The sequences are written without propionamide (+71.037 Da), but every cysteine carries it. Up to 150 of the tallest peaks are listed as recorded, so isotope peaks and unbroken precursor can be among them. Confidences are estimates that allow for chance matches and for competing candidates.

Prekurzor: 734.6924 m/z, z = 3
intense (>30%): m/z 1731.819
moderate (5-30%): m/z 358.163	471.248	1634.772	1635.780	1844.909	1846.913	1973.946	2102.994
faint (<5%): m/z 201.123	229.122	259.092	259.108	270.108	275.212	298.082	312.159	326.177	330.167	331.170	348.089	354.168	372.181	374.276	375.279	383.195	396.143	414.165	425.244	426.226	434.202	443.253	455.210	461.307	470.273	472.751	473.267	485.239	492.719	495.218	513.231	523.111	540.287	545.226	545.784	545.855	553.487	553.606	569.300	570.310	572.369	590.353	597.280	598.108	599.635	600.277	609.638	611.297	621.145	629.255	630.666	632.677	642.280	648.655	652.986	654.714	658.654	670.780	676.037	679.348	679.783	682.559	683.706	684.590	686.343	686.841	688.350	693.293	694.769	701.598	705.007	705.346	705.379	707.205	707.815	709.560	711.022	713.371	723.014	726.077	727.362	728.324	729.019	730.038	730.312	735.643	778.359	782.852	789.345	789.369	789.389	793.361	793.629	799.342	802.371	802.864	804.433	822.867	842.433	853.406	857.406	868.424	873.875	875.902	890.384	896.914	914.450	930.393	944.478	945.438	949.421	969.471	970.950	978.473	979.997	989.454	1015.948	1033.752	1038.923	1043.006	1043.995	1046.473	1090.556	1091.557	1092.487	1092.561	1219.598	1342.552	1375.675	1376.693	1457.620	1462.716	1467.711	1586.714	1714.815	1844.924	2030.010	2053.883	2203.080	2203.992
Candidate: VEELPGDSGVEFTHDESVKK, probability 99%
Elemental formula: C95H148N24O36
Theoretical neutral mass: 2201.0488 Da
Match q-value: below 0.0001
From protein: F-box only protein 2 (FBXO2, Q9UK22)
Residues: 148-167
Neutral mass: 2201.055 Da
Annotated peaks: 1731.819 -> y16 | 358.163 -> b3 | 1973.946 -> y18 | 1844.909 -> y17 | 2102.994 -> y19 | 1634.772 -> y15 | 471.248 -> b4 | 1635.780 -> y15 M+1 | 1462.716 -> y13 | 1714.815 -> y16-NH3 | 229.122 -> b2 | 443.253 -> a4 | 978.473 -> y18-H2O^2 | 372.181 -> EEL internal | 842.433 -> y7 | 1219.598 -> y10 | 590.353 -> y5 | 461.307 -> y4 | 1090.556 -> y9 | 1091.557 -> y9 M+1 | 705.379 -> y6 | 688.350 -> y12^2 | 270.108 -> PGD internal | 789.389 -> y14^2 | 1375.675 -> y12 | 513.231 -> PGDSGV internal | 914.450 -> y17-NH3^2 | 729.019 -> precursor-NH3^3 | 414.165 -> PGDSG internal | 857.406 -> y16-H2O^2 | 1092.561 -> y9 M+2 | 275.212 -> y2 | 545.784 -> y9^2 | 259.092 -> EE internal | 383.195 -> LPGD internal | 354.168 -> EEL-H2O internal | 330.167 -> a3 | 1043.006 -> y19-H2O^2 | 658.654 -> y18^3 | 201.123 -> a2 | 374.276 -> y3 | 679.348 -> y12-H2O^2

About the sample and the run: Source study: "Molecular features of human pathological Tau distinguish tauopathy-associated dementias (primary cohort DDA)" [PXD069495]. The analysed material came from Homo sapiens. Recorded for this sample: material: cerebral cortex; clinical group: Alzheimer disease; extract: sarkosyl-insoluble fraction. The proteins underwent trypsin digestion. For these measurements the instrument was timsTOF Pro.